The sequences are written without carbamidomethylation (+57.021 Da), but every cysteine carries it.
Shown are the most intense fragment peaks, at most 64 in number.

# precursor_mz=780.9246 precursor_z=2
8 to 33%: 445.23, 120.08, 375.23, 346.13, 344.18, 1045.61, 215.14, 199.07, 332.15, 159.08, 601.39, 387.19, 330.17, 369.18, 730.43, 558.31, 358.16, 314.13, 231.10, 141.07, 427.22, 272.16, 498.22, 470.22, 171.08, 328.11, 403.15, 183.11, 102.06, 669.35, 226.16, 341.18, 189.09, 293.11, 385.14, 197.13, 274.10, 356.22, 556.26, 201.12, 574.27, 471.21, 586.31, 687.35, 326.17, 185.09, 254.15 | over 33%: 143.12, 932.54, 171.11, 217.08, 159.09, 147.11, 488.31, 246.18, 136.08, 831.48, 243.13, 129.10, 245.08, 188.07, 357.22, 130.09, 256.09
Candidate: LGTDELTTEILEVK
Posterior probability: 99%
PTMs: none | Elemental formula: C68H117N15O26 | Mass error: +3.3 ppm | Intensity explained: 76% | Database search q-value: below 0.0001 | Observed mass: 1559.835 Da | Residues whose order the peaks leave open: L1-G2
Ion assignments:
  102.06 imm(E)
  129.10 y1-H2O
  130.09 y1-NH3
  141.07 internal-GT-H2O
  143.12 a2
  147.11 y1
  159.08 internal-GT
  171.11 b2
  189.09 internal-TD-CO
  197.13 internal-LT-H2O
  199.07 internal-TD-H2O
  215.14 internal-LT
  217.08 internal-TD
  231.10 internal-TE
  243.13 internal-EL
  245.08 internal-DE
  246.18 y2
  254.15 b3-H2O
  256.09 internal-GTD-H2O
  272.16 b3
  274.10 internal-GTD
  314.13 internal-TTE-H2O
  326.17 internal-ELT-H2O
  328.11 internal-TDE-H2O
  332.15 internal-TTE
  344.18 internal-ELT
  346.13 internal-TDE
  356.22 internal-EIL
  357.22 y3-H2O
  358.16 internal-DEL
  369.18 b4-H2O
  375.23 y3
  387.19 b4
  403.15 internal-GTDE
  445.23 internal-ELTT
  488.31 y4
  498.22 b5-H2O
  601.39 y5
  687.35 y12-NH3²⁺
  730.43 y6
  831.48 y7
  932.54 y8
  1045.61 y9

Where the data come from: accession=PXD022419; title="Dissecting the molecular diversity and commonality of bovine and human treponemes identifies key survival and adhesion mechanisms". Sample details: material: cell pellet. Digestion: trypsin. MS instrument: Q Exactive.